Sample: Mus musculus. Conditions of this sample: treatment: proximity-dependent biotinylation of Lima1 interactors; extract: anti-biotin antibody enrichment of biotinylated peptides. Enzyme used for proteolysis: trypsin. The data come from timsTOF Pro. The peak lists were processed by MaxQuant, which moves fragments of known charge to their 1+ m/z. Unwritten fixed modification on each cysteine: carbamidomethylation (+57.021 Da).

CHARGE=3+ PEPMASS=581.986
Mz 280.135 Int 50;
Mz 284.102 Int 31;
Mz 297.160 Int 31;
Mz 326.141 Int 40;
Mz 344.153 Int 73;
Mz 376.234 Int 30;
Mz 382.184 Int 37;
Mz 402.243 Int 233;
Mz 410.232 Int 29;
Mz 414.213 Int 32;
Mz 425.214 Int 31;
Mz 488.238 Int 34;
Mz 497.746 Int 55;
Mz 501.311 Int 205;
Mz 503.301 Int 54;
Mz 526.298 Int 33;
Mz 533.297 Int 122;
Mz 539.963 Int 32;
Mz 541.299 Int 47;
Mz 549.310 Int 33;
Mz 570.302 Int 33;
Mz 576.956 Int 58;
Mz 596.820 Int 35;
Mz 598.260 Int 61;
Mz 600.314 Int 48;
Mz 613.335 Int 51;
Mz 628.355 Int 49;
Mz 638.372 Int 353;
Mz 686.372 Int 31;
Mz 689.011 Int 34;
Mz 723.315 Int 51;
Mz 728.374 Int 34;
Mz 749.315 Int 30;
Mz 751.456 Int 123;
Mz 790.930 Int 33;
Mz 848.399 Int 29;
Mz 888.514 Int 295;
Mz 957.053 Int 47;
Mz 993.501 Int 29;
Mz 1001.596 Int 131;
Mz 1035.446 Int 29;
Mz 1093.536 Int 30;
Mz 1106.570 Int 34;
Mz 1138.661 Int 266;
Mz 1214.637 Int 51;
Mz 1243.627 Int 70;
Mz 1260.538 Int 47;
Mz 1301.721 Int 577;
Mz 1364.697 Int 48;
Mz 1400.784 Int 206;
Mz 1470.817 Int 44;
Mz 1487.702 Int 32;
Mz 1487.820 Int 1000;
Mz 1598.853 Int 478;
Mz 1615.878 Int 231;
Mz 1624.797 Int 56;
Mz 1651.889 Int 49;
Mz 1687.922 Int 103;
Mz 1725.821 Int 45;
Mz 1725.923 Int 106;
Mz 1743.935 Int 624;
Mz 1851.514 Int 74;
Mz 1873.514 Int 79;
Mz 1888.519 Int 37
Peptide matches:
  GAQSVYHLHIHVLGGR | 99%
Modified residues: none | Calculated monoisotopic mass: 1742.9329 Da | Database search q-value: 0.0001 | Protein's organism: Mus musculus | Neutral mass: 1742.936 Da | Cleavage: one end was not made by the enzyme | Residues whose order the peaks leave open: G1-A2, L13-R16
Assigned peaks: 326.141: b4-H2O; 344.153: b4; 376.234: y7 2+; 402.243: y4; 414.213: int YHL; 425.214: b5-H2O; 488.238: b9-H2O 2+; 501.311: y5; 638.372: y6; 751.456: y7; 888.514: y8; 1001.596: y9; 1106.570: b10; 1138.661: y10; 1243.627: b11; 1301.721: y11; 1400.784: y12; 1487.820: y13; 1598.853: y14-NH3; 1615.878: y14; 1743.935: precursor